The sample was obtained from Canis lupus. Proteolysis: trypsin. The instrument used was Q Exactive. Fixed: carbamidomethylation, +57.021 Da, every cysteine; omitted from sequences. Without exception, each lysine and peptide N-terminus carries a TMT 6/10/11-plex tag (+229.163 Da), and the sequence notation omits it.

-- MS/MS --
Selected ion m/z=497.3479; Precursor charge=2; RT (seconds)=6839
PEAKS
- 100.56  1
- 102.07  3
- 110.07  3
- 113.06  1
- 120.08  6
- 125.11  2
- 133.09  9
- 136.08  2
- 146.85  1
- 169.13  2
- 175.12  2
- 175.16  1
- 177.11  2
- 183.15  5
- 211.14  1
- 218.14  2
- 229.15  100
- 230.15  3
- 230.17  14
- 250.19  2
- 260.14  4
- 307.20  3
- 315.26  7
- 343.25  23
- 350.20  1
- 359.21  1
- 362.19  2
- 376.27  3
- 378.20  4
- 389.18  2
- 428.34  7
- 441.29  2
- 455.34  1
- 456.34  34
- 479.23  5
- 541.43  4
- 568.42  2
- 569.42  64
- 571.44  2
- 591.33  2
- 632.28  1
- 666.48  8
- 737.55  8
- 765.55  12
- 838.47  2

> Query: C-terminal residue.
It is leucine or isoleucine (L/I).

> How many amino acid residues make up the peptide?
The peptide is 7 residues long.

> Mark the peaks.
m/z 229.15: y2 +PL
m/z 343.25: b1 +L
m/z 456.34: b2 +L
m/z 569.42: b3 +L
m/z 666.48: b4 +P
m/z 765.55: b5 +V
m/z 211.14: y2-H2O
m/z 315.26: a1
m/z 428.34: a2
m/z 541.43: a3
m/z 737.55: a5
m/z 230.17: whole tag

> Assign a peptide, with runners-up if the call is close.
LLLPVPL
How sure: fairly confident, 90%

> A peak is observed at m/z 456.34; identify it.
The signal at m/z 456.34 is annotated b2: the first 2 residues (LL), charge 1+.

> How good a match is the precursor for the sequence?
Expected m/z 497.3491; deviation -2.5 ppm.

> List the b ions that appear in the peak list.
b1, b2, b3, b4 and b5.